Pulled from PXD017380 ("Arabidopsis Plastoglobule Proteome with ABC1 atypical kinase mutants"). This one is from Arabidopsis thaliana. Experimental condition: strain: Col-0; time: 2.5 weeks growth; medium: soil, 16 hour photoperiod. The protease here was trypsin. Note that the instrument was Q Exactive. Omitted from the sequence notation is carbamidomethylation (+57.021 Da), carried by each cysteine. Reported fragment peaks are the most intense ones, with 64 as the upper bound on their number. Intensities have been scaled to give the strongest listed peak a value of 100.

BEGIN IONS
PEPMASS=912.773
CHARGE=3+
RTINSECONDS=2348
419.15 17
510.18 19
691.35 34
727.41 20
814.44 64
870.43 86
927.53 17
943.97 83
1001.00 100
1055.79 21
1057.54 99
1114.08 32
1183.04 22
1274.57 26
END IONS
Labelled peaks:
mz,ion
1001.00,y19(2+)
1057.54,y20(2+)
870.43,y17(2+)
943.97,y18(2+)
814.44,y8
691.35,y13(2+)
1114.08,y21(2+)
727.41,y7
927.53,y9
Peptide: DAYCLLNFGDSVTTDHISPAGNIQK (highly likely, 90%)
Mods: only the fixed ones
Share of listed intensity explained: 84%
Observed mass: 2735.297 Da